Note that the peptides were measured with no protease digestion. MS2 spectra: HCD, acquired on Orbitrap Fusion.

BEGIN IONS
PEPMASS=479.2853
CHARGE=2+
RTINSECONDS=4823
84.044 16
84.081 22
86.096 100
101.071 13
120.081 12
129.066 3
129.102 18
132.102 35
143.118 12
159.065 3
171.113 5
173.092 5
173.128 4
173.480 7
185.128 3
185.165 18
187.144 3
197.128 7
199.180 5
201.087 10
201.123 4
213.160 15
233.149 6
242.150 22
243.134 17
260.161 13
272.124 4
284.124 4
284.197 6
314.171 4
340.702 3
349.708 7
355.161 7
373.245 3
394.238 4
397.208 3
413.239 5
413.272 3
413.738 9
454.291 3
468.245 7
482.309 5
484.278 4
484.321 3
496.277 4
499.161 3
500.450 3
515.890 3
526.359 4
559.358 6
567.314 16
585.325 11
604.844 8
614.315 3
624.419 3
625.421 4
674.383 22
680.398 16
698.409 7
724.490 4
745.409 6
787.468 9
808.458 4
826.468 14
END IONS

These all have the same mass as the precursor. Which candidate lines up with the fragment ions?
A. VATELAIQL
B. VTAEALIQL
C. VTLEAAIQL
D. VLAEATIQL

Option D, VLAEATIQL. Matched b and y ions stand at 8 for A, 7 for B, 7 for C and 11 for D.

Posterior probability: 0.99
Fragment ions: {"y1": 132.102, "y2": 260.161, "y3": 373.245, "y7": 745.409, "b2": 213.160, "b3": 284.197, "b4": 413.239, "b5": 484.278, "b6": 585.325, "b7": 698.409, "b8": 826.468, "y2-18": 242.150, "y2-17": 243.134, "b6-18": 567.314, "b7-18": 680.398, "b8-18": 808.458, "a2": 185.165, "internal AT": 173.092, "internal LA": 185.128, "internal AE": 201.087, "internal AEA": 272.124, "internal LAE": 314.171, "imm. E-18": 84.044, "imm. L/I": 86.096, "imm. Q": 101.071}